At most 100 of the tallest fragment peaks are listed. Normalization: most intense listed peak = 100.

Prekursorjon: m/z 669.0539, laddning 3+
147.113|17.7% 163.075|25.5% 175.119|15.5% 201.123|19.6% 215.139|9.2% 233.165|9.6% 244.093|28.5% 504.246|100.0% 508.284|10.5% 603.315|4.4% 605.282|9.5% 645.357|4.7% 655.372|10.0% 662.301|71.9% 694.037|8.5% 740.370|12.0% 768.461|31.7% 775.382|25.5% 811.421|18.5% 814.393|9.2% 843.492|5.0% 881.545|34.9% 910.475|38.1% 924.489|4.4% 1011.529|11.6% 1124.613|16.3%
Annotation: y1+ 147.113; y4+ 504.246; y5+ 603.315; y6+ 740.370; y7+ 811.421; y8+ 924.489; y9+ 1011.529; y10+ 1124.613; b6+ 655.372; b7+ 768.461; b8+ 881.545; internal-LS 201.123
Leading candidate: KAQVIDLLLSIAHVPMEK - confident, 99%
Modifications: none
Elemental formula: C91H157N23O25S
Monoisotopic mass: 2004.1442 Da
Precursor mass error: -2.1 ppm
Share of listed intensity explained: 51%
Protein: Inactive transglutaminase fused to 7 transmembrane helices (PP_2331, Q88KF9)
Protein's organism: Pseudomonas putida
Stretches of unproven order: K1-D6, P15-E17

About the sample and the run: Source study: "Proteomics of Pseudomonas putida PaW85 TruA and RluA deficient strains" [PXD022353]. The sample under study is from Pseudomonas putida KT2440. Sample details: strain: PaW85 (KT2440 isogenic); material: whole cells; genotype: truA deletion; medium: M9 glucose + casamino acids; time: mid-log phase. Digestion enzyme: trypsin. The instrument in this experiment was LTQ Orbitrap XL.